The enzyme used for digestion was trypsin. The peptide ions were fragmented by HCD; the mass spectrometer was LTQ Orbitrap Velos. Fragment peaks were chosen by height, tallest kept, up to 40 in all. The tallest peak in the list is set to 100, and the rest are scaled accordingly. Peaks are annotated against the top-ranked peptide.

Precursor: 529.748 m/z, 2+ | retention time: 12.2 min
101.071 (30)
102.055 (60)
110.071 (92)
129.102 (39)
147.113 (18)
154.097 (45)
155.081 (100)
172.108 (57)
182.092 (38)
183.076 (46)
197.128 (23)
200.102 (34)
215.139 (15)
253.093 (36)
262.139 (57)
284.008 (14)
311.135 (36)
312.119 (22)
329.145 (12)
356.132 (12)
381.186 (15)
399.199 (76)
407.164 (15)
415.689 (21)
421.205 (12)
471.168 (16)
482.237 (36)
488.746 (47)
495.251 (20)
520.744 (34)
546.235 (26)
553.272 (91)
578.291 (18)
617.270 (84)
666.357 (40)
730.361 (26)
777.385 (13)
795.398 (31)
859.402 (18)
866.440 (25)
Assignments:
m/z 101.071: a1
m/z 102.055: imm(E)
m/z 110.071: imm(H)
m/z 129.102: y1-H2O
m/z 147.113: y1
m/z 172.108: a2
m/z 182.092: b2-H2O
m/z 183.076: b2-NH3
m/z 200.102: b2
m/z 253.093: internal HD
m/z 262.139: y2
m/z 311.135: b3-H2O
m/z 312.119: b3-NH3
m/z 329.145: b3
m/z 381.186: y3-H2O
m/z 399.199: y3
m/z 471.168: internal AM[+15.9949]HD
m/z 482.237: y4-CH4SO
m/z 495.251: b5-H2O
m/z 520.744: prec-H2O^2+
m/z 546.235: y4
m/z 553.272: y5-CH4SO
m/z 617.270: y5
m/z 666.357: y6-CH4SO
m/z 730.361: y6
m/z 795.398: y7-CH4SO
m/z 859.402: y7
m/z 866.440: y8-CH4SO
Top hit: QAEIAM[+15.9949]HDK - 99%
Mods: oxidation on M6; Chemical formula: C43H71N13O16S; Theoretical neutral mass: 1057.4862 Da; Intensity explained: 77%; Bonds covered: 7 of 8; Neutral mass: 1057.481 Da; Residues whose order the peaks leave open: Q1-A2